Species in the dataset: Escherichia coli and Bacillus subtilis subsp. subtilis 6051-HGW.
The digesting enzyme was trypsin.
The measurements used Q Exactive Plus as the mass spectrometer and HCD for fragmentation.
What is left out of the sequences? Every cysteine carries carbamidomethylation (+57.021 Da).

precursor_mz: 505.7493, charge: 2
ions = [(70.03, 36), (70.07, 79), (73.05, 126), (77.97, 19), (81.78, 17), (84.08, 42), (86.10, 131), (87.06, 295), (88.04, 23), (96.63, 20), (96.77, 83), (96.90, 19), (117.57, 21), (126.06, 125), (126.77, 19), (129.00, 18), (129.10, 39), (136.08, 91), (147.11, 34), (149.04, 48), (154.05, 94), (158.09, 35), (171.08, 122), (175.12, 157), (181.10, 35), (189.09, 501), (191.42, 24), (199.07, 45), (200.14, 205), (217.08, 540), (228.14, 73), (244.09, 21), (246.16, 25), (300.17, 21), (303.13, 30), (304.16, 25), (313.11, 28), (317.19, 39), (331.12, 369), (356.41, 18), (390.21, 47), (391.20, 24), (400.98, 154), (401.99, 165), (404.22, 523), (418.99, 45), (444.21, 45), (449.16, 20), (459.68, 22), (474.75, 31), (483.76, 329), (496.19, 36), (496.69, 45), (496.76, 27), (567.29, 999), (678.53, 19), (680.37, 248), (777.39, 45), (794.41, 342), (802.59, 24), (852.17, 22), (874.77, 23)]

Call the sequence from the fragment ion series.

The precursor ion at m/z 505.7493 carries charge 2+, so its neutral mass is 1009.484 Da.

Reading the y ions from the C-terminus, with water plus a proton (19.018) as the start:
y1 175.12: +156.10 = R
y2 246.16: +71.04 = A
y3 317.19: +71.03 = A
y4 404.22: +87.03 = S
y5 567.29: +163.07 = Y
y6 680.37: +113.08 = L/I
y7 794.41: +114.04 = N
MH+ exceeds the last y ion by 216.08, corresponding to a gap consistent with D + T, or E + S

b series, read from the N-terminus, starting from a proton (1.007):
b2 217.08: +216.07 = a gap consistent with D + T, or E + S
b3 331.12: +114.04 = N
b4 444.21: +113.09 = L/I

What the steps support is [216.07 Da]NLYSAAR; they leave the rest open. Leu and Ile weigh the same, so both are written L.

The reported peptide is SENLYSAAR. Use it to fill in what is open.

216.07: SE, 216.075 by calculation
Total: 1009.483 Da calculated, 1009.484 Da from the precursor.

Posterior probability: 0.99
Fragment annotation:
86.10: imm(L/I)
87.06: imm(N)
136.08: imm(Y)
158.09: y1-NH3+
175.12: y1+
189.09: a2+
199.07: b2-H2O+
200.14: int NL-CO
217.08: b2+
228.14: int NL
244.09: int EN
246.16: y2+
300.17: y3-NH3+
303.13: a3+
313.11: b3-H2O+
317.19: y3+
331.12: b3+
391.20: int NLY
404.22: y4+
444.21: b4+
567.29: y5+
680.37: y6+
777.39: y7-NH3+
794.41: y7+